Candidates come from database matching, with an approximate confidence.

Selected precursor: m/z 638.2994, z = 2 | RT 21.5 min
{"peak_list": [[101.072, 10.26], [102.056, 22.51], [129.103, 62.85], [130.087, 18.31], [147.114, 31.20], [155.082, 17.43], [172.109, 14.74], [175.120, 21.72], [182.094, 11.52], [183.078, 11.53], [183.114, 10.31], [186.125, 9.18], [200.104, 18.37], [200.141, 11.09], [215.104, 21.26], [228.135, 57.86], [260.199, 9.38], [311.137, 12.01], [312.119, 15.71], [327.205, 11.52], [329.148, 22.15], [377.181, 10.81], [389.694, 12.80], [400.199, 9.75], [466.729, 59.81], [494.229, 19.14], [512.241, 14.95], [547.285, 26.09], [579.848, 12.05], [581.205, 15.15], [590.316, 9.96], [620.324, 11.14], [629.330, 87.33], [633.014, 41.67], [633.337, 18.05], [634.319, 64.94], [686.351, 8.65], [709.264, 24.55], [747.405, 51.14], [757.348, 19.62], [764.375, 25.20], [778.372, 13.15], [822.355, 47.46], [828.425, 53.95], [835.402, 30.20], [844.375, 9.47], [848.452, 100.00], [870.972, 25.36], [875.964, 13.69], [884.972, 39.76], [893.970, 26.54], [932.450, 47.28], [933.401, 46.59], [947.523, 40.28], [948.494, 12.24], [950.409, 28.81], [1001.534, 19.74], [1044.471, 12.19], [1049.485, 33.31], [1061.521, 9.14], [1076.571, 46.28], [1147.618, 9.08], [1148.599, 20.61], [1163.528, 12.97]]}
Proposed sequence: VDEPGPDDLYR
How sure: 90%
Other contenders: nothing close
Modifications: none | Precursor error: +5.0 ppm | Bond coverage: 5 of 10 | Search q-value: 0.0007 | Stretches of unproven order: V1-D2, P6-Y10
Interpreted peaks: 102.056 (immonium E); 175.120 (y1); 215.104 (b2); 389.694 (y6^2); 466.729 (y8^2); 778.372 (y6); 835.402 (y7); 932.450 (y8); 1044.471 (y9-NH3)

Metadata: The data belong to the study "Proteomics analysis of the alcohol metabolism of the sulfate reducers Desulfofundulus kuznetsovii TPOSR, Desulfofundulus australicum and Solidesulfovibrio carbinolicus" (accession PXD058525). The protein sample was treated with trypsin for digestion. Data were collected with HCD fragmentation on Orbitrap Exploris 480.